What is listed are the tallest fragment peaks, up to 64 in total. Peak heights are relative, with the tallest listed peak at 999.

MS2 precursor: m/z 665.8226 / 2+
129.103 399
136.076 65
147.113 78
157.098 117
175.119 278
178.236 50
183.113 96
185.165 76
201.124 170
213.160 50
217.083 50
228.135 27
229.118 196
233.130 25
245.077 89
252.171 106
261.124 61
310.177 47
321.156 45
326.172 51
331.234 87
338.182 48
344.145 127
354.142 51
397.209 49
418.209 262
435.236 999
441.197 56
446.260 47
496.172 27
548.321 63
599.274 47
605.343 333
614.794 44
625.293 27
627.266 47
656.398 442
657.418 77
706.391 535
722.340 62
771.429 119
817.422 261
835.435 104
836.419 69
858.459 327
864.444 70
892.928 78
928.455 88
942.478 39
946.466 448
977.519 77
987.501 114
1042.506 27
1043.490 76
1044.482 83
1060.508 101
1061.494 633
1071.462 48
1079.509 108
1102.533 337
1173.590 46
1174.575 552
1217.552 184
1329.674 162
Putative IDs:
1) LDDESDPLDALK - high
Chemical formula: C56H91N13O24
Monoisotopic mass: 1329.6300 Da
Precursor error: +0.5 ppm
Share of listed intensity explained: 29%
Bonds covered: 9 of 11
Measured neutral mass: 1329.631 Da
Specificity: one end was not made by the enzyme
Order not shown by the fragments: P7-L8, A10-L11
Annotation: y1-18 129.103, y1 147.113, a2 201.124, b2 229.118, internal-DPL 326.172, y3 331.234, b3 344.145, internal-PLDA 397.209, internal-DPLD 441.197, y4 446.260, y6 656.398, y7 771.429, y8 858.459, y9 987.501, y10 1102.533, y11 1217.552

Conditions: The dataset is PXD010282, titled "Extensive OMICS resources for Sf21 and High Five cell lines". The study covers Spodoptera frugiperda and Trichoplusia ni. Sample details: strain: High Five; material: cells; extract: tryptic peptides, high pH reversed-phase prefractionated; method: MaxQuant Andromeda peak list, HCD FTMS. The protease here was trypsin. Fragment m/z values are singly charged equivalents where a charge could be assigned, and as recorded otherwise.